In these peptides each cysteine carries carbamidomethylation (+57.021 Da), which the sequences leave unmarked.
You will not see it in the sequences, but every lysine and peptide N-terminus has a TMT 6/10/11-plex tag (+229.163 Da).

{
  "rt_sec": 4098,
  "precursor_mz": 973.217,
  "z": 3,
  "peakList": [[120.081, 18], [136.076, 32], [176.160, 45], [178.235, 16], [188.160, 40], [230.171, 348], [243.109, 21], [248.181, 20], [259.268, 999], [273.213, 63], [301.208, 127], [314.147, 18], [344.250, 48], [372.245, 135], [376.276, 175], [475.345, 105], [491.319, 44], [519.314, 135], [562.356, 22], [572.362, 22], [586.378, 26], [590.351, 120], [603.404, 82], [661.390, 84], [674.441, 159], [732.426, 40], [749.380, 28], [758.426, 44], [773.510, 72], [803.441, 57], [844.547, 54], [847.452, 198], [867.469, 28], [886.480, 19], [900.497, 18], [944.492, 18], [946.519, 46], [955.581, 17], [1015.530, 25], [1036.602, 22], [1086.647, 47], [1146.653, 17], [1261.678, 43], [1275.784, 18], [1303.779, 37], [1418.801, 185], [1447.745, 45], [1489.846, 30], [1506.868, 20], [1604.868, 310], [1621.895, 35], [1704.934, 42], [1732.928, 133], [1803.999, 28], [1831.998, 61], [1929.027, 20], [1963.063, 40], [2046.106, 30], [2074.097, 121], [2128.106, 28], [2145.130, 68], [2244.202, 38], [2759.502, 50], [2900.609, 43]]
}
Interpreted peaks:
376.28	y1
475.35	y2
603.40	y3
674.44	y4
773.51	y5
844.55	y6
1086.65	y8
301.21	b1
372.25	b2
519.31	b3
590.35	b4
661.39	b5
732.43	b6
847.45	b7
946.52	b8
1303.78	b9
1418.80	b10
1489.85	b11
1604.87	b12
1732.93	b13
1832.00	b14
2074.10	b16
2145.13	b17
2244.20	b18
586.38	y3-NH3
955.58	y7-NH3
1929.03	b15-NH3
2128.11	b17-NH3
273.21	a1
344.25	a2
491.32	a3
562.36	a4
1275.78	a9
1704.93	a13
1804.00	a14
2046.11	a16
243.11	internal NQ
314.15	internal NQA
572.36	internal DVK
120.08	Imm-F
230.17	tag ion
Candidate: AAFAAADVKDADQVNQAVAQVK
Confidence: firm, 99%
Runners-up: none
Modified residues: only the fixed ones | Elemental formula: C120[13C]12H216N31[15N]3O39 | Calculated monoisotopic mass: 2916.6278 Da | Share of listed intensity explained: 66% | Bonds covered: 20 of 21 | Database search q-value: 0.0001 | Protein: Uncharacterized oxidoreductase YoxD (yoxD, P14802) | Protein's organism: Bacillus subtilis | Observed mass: 2916.629 Da

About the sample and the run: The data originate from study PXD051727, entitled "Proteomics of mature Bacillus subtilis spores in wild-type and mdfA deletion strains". Source species: Bacillus subtilis PY79. Experimental condition: strain: PY79; material: mature spores; extract: high pH reversed-phase peptide fraction; fraction: 5. The proteins underwent trypsin digestion. Run on Orbitrap Fusion.